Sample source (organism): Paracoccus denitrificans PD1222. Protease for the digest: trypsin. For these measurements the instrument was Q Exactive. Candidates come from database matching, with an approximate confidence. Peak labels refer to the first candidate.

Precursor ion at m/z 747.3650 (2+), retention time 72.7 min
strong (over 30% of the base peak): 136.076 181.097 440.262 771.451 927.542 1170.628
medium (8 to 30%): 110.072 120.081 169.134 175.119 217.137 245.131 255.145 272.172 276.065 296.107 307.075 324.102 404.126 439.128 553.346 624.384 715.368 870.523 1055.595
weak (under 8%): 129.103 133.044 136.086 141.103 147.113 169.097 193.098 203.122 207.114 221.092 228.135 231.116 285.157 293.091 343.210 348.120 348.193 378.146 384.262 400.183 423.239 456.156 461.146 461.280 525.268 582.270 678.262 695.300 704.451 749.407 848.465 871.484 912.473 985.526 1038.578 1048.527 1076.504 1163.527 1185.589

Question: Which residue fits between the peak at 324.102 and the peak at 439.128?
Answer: Spacing 115.026 -> aspartate (D), residue mass 115.027.

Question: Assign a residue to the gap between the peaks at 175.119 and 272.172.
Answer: Here the gap is 97.053, a match for proline (P) with its residue mass of 97.053.

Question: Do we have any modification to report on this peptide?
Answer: Yes - carbamidomethylation on C2.

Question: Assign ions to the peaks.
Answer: y4 (440.262), Imm-Y (136.076), y7 (771.451), y9 (927.542), y11 (1170.628), b2 (324.102), y6 (624.384), y5 (553.346), y1 (175.119), y2 (272.172), b3 (439.128), y2-NH3 (255.145), internal C[Carbamidomethyl]D (276.065), y10 (1055.595), y8 (870.523), a2 (296.107), Imm-F (120.081), internal C[Carbamidomethyl]DQ (404.126), Imm-C(cam) (133.044), y4-NH3 (423.239), internal PA-CO (141.103), internal PA (169.097), y10-NH3 (1038.578), internal DQGV (400.183), y3 (343.210), internal QGV (285.157), internal C[Carbamidomethyl]DQG (461.146)

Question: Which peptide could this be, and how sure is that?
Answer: YC[Carbamidomethyl]DQGVFAIPAPR
Confidence: confident